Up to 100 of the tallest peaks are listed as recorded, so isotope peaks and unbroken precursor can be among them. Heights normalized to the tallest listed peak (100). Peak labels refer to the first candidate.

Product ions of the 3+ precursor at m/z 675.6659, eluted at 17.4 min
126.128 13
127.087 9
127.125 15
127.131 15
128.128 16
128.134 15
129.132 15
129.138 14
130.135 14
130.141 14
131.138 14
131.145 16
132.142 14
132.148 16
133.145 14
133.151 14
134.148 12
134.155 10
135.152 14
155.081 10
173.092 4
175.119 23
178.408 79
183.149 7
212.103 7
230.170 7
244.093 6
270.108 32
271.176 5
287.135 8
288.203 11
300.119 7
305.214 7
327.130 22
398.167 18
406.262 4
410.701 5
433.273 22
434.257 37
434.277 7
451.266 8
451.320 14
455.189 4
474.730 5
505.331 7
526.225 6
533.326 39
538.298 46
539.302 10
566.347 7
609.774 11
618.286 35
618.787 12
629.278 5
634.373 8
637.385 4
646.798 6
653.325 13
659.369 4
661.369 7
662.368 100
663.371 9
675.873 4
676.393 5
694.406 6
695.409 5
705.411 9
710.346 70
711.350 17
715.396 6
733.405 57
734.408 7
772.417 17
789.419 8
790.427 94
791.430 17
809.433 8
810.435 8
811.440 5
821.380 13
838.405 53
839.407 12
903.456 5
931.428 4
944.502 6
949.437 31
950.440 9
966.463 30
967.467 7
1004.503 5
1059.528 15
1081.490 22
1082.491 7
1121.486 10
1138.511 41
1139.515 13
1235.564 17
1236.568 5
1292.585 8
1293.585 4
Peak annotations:
m/z 175.119: y1
m/z 288.203: y2
m/z 451.266: y3
m/z 538.298: y4
m/z 653.325: y5
m/z 710.346: y6
m/z 838.405: y7
m/z 966.463: y8
m/z 1081.490: y9
m/z 1138.511: y10
m/z 1235.564: y11
m/z 618.286: y11^2+
m/z 1292.585: y12
m/z 646.798: y12^2+
m/z 434.257: b1
m/z 533.326: b2
m/z 662.368: b3
m/z 733.405: b4
m/z 790.427: b5
m/z 944.502: b7
m/z 1059.528: b8
m/z 271.176: y2-NH3
m/z 821.380: y7-NH3
m/z 410.701: y7-H2O^2+
m/z 949.437: y8-NH3
m/z 474.730: y8-H2O^2+
m/z 1121.486: y10-NH3
m/z 609.774: y11-NH3^2+
m/z 715.396: b4-H2O
m/z 772.417: b5-H2O
m/z 406.262: a1
m/z 505.331: a2
m/z 634.373: a3
m/z 705.411: a4
m/z 127.087: internal GP-CO
m/z 155.081: internal GP
m/z 212.103: internal GPG
m/z 244.093: internal DQ
m/z 270.108: internal PGD
m/z 327.130: internal GPGD
m/z 398.167: internal PGDQ
m/z 526.225: internal PGDQQ
m/z 305.214: cleaved tag
m/z 126.128: reporter
m/z 127.125: reporter
m/z 127.131: reporter
m/z 128.128: reporter
m/z 128.134: reporter
m/z 129.132: reporter
m/z 129.138: reporter
m/z 130.135: reporter
m/z 130.141: reporter
m/z 131.138: reporter
m/z 131.145: reporter
m/z 132.142: reporter
m/z 132.148: reporter
m/z 133.145: reporter
m/z 133.151: reporter
m/z 134.148: reporter
m/z 134.155: reporter
m/z 135.152: reporter
m/z 539.302: y4 iso1
m/z 618.787: y11^2+ iso1
m/z 663.371: b3 iso1
m/z 711.350: y6 iso1
m/z 734.408: b4 iso1
m/z 791.430: b5 iso1
m/z 839.407: y7 iso1
m/z 950.440: y8-NH3 iso1
m/z 967.467: y8 iso1
m/z 1082.491: y9 iso1
m/z 1139.515: y10 iso1
m/z 1236.568: y11 iso1
m/z 1293.585: y12 iso1
Call: [+304.2071]-EVEAGPGDQQGDSYLR (0.99)
Mods: a TMTpro tag on the N-terminus
Molecular formula: C79[13C]7H134N22[15N]2O32
Mass error: -0.6 ppm
Matched intensity: 84%
Backbone bonds with an ion: 15 of 15
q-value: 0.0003
Organism: Homo sapiens
Measured neutral mass: 2023.976 Da
Order not fixed by the main ion series: none

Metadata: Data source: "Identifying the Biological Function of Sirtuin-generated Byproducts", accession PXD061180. Species of origin: Homo sapiens. Sample conditions: strain: HCT116; material: cell lysate; extract: soluble fraction after 48-58 °C heat gradient; multiplexed treatments: water control, O-acetyl-ADP-ribose, ADP-ribose, nicotinamide, NAD, AMP (1 mM each). Digestion: trypsin. Mass spectrometer Orbitrap Fusion Lumos, fragmentation HCD.